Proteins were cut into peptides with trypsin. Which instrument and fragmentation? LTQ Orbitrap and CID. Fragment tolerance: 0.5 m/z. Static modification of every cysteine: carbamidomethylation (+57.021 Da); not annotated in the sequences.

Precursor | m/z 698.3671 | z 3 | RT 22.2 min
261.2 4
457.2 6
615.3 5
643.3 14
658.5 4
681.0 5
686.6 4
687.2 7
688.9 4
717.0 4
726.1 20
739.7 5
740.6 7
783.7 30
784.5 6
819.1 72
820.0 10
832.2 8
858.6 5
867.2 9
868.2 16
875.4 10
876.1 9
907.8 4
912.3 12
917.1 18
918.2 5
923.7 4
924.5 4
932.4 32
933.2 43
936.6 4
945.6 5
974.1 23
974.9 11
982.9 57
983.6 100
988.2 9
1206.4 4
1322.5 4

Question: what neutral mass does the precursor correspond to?
(m/z − 1.00728) × 3 = 2092.079 Da.

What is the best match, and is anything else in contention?
1) KTNIASYSCRPGDVIAVGGK, probability 99%

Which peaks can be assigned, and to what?
y3 = 261.2, y7 = 643.3, y10 = 912.3, y13 2+ = 658.5, y14 2+ = 739.7, y15 2+ = 783.7, y16 2+ = 819.1, y17 2+ = 875.4, y18 2+ = 932.4, y19 2+ = 982.9, b4 = 457.2, b6 = 615.3, b13 2+ = 726.1, b16 2+ = 867.2, b17 2+ = 917.1, b18 2+ = 945.6, b17-H2O 2+ = 907.8, b18-H2O 2+ = 936.6, b19 2+ or y19-H2O 2+ = 974.1

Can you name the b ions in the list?
b4, b6, b13, b16, b17 and b18.